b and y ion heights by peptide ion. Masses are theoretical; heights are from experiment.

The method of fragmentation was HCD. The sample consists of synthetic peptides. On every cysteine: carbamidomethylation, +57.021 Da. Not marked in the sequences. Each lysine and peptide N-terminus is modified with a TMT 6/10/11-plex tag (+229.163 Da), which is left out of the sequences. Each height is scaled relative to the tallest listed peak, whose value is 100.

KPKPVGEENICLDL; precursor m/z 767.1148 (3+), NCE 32
132.102, 7.0 y_1+
247.129, 20.0 y_2+
294.218, 8.0 b_1++
360.213, 4.0 y_3+
520.244, 5.0 y_4+
521.373, 14.0 b_3++
587.428, 17.0 b_1+
619.434, 11.0 b_5++
647.944, 3.0 b_6++
712.466, 12.0 b_7++
776.987, 19.0 b_8++
834.008, 100.0 b_9++
890.550, 41.0 b_10++
970.566, 23.0 b_11++
1027.108, 4.0 b_12++
1041.739, 1.0 b_3+
1084.621, 7.0 b_13++

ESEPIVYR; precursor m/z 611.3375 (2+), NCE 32
175.119, 100.0 y_1+
338.182, 13.0 y_2+
359.213, 19.0 b_1+
446.245, 10.0 b_2+
575.287, 52.0 b_3+
647.388, 39.0 y_5+
672.340, 15.0 b_4+
785.424, 54.0 b_5+
863.462, 37.0 y_7+
884.493, 40.0 b_6+
1047.556, 31.0 b_7+

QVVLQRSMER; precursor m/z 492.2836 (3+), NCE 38
175.119, 93.0 y_1+
304.162, 6.0 y_2+
339.671, 4.0 y_5++
358.229, 57.0 b_1+
403.701, 4.0 y_6++
435.202, 9.0 y_3+
457.297, 100.0 b_2+
460.243, 6.0 y_7++
477.308, 12.0 b_6++
509.777, 12.0 y_8++
520.824, 10.0 b_7++
522.234, 41.0 y_4+
556.366, 73.0 b_3+
559.311, 20.0 y_9++
586.345, 17.0 b_8++
650.866, 47.0 b_9++
669.450, 18.0 b_4+
797.508, 5.0 b_5+
1117.615, 2.0 y_9+

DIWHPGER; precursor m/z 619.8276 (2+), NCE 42
175.119, 60.0 y_1+
304.162, 4.0 y_2+
345.197, 100.0 b_1+
361.183, 5.0 y_3+
391.213, 7.0 b_4++
458.236, 40.0 y_4+
458.281, 52.0 b_2+
468.250, 2.0 b_6++
532.772, 2.0 b_7++
595.295, 18.0 y_5+
644.361, 51.0 b_3+
781.419, 22.0 b_4+
894.458, 28.0 y_7+

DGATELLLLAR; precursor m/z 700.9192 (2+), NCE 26
345.197, 79.0 b_1+
473.256, 29.0 b_3+
698.492, 84.0 y_6+
816.430, 39.0 b_6+
928.583, 14.0 y_8+
1042.598, 55.0 b_8+
1056.641, 100.0 y_10+
1155.682, 30.0 b_9+
1226.719, 57.0 b_10+

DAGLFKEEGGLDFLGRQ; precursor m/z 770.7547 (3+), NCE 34
147.076, 20.0 y_1+
303.178, 2.9 y_2+
345.197, 48.6 b_1+
360.199, 11.4 y_3+
416.234, 14.3 b_2+
473.256, 17.1 b_3+
545.837, 25.7 b_6++
586.340, 22.9 b_4+
610.358, 28.6 b_7++
620.352, 82.9 y_5+
674.879, 34.3 b_8++
703.390, 8.6 b_9++
731.901, 20.0 b_10++
733.408, 11.4 b_5+
735.378, 5.7 y_6+
788.443, 11.4 b_11++
789.428, 8.6 y_12++
845.956, 100.0 b_12++
862.962, 8.6 y_13++
905.484, 8.6 y_8+
919.504, 20.0 y_14++
948.015, 5.7 y_15++
962.505, 17.1 y_9+
976.032, 5.7 b_14++
983.533, 20.0 y_16++
1004.543, 8.6 b_15++
1091.548, 8.6 y_10+
1220.591, 8.6 y_11+

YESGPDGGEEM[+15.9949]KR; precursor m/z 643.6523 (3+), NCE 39
175.119, 36.4 y_1+
266.692, 24.2 y_2++
340.210, 9.1 y_3++
393.234, 33.3 b_1+
404.731, 12.1 y_4++
522.276, 51.5 b_2+
526.274, 63.6 y_7++
609.308, 27.3 b_3+
660.824, 3.0 y_10++
666.330, 45.5 b_4+
704.340, 9.1 y_11++
763.382, 3.0 b_5+
768.862, 9.1 y_12++
877.919, 6.1 b_12++
878.409, 100.0 b_6+
935.431, 9.1 b_7+
992.452, 12.1 b_8+
1121.495, 12.1 b_9+
1250.537, 6.1 b_10+

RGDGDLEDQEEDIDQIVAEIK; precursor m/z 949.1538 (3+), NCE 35
279.664, 5.0 b_3++
365.688, 30.0 b_5++
376.276, 63.0 y_1+
386.271, 8.0 b_1+
422.230, 3.0 b_6++
486.751, 9.0 b_7++
489.360, 51.0 y_2+
544.265, 63.0 b_8++
558.320, 23.0 b_3+
608.294, 11.0 b_9++
615.341, 1.0 b_4+
618.402, 44.0 y_3+
672.815, 19.0 b_10++
689.440, 100.0 y_4+
730.368, 31.0 b_5+
737.336, 13.0 b_11++
788.508, 95.0 y_5+
794.850, 97.0 b_12++
843.452, 4.0 b_6+
851.392, 10.0 b_13++
901.592, 22.0 y_6+
908.905, 66.0 b_14++
972.495, 11.0 b_7+
972.935, 48.0 b_15++
1029.651, 10.0 y_7+
1079.011, 3.0 b_17++
1087.522, 35.0 b_8+
1114.529, 2.0 b_18++
1144.677, 15.0 y_8+
1215.580, 5.0 b_9+
1257.762, 4.0 y_9+
1344.623, 7.0 b_10+
1372.788, 4.0 y_10+
1473.666, 3.0 b_11+
1501.831, 1.0 y_11+
1588.692, 14.0 b_12+
1701.776, 2.0 b_13+
1758.932, 1.0 y_13+
1816.803, 8.0 b_14+
1944.862, 2.0 b_15+

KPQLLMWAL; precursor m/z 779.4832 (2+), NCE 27
203.139, 2.0 y_2+
389.218, 7.0 y_3+
463.315, 8.0 b_4++
519.857, 32.0 b_5++
520.259, 2.0 y_4+
585.378, 91.0 b_6++
587.428, 17.0 b_1+
678.417, 80.0 b_7++
713.936, 100.0 b_8++
812.539, 2.0 b_3+
925.624, 2.0 b_4+
971.538, 4.0 y_8+
1038.708, 6.0 b_5+
1169.748, 9.0 b_6+

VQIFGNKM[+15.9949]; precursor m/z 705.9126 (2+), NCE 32
329.239, 91.7 b_1+
457.297, 100.0 b_2+
570.381, 58.3 b_3+
623.390, 58.3 b_7++
694.376, 25.0 y_4+
717.450, 41.7 b_4+
774.471, 8.3 b_5+
841.444, 25.0 y_5+
888.514, 16.7 b_6+
954.528, 16.7 y_6+
1082.587, 16.7 y_7+